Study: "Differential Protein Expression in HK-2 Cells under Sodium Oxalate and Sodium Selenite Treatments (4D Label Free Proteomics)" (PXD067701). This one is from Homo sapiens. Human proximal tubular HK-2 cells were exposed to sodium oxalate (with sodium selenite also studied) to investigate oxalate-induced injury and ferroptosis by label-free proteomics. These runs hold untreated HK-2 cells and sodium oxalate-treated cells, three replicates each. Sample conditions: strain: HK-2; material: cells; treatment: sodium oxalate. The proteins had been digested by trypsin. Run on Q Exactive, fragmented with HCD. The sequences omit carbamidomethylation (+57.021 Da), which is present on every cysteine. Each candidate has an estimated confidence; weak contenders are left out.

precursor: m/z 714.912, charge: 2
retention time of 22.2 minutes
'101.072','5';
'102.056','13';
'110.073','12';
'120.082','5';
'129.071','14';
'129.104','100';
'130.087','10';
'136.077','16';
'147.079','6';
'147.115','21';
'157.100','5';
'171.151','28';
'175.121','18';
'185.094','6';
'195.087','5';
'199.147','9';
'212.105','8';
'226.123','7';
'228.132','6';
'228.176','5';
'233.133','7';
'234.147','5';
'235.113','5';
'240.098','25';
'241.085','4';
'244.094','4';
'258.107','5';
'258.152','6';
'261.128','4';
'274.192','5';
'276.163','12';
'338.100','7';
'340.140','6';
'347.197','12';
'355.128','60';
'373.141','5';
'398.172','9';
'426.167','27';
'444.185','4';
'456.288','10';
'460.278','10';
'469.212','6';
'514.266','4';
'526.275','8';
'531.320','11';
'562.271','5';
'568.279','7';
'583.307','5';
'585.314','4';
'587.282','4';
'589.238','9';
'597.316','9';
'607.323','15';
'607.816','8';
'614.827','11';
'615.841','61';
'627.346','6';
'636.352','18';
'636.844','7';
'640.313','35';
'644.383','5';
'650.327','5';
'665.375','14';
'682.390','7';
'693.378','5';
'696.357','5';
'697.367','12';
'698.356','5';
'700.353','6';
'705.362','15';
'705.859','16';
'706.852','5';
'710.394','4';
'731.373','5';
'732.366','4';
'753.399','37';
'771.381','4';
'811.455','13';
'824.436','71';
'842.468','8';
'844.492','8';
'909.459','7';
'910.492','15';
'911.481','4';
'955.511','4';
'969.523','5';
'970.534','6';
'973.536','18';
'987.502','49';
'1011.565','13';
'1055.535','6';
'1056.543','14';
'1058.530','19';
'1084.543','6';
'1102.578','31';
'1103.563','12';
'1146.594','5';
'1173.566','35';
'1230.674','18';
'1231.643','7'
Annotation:
immonium E: 102.056
y1-H2O: 129.104
y1-NH3: 130.087
y1: 147.115
a2: 171.151
b2: 199.147
y2-H2O: 258.152
y3: 347.197
b4: 456.288
y4: 460.278
y5: 531.320
y11-NH3^2+: 607.323
y11^2+: 615.841
y12^2+: 665.375
y8: 844.492
y9: 973.536
y10: 1102.578
y11: 1230.674
Best hit: VVKEEEAIALAEK
Probability: 99%
Competing matches: none
Elemental formula: C63H109N15O22
Share of listed intensity explained: 30%
Residues the ladder does not order: E6-I8, A11-E12